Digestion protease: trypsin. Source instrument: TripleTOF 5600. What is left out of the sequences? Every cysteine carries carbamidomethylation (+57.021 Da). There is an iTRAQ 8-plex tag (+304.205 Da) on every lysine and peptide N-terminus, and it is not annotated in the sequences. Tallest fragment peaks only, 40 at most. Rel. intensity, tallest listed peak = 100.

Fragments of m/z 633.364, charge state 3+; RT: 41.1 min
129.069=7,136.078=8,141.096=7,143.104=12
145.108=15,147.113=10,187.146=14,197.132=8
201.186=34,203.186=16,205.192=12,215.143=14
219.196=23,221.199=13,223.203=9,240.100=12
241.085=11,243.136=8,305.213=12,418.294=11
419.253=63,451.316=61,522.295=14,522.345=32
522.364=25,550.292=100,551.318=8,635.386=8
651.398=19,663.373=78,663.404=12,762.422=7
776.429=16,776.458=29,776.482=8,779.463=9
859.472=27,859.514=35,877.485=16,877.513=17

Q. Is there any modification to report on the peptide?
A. No modifications to list.

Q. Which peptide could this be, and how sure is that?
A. NMLLTLEQEAK
Chance of being right: 99%

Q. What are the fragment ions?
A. 305.213 is cleaved tag, 419.253 is b1, 451.316 is y1, 522.295 is a2, 522.364 is y2, 550.292 is b2, 635.386 is a3, 651.398 is y3, 663.373 is b3, 762.422 is y4-NH3, 776.458 is b4, 779.463 is y4, 859.514 is b5-H2O, 877.513 is b5

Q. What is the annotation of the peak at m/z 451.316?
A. m/z: 451.316 | Ion: y1 | Description: the last residue (K), charge 1+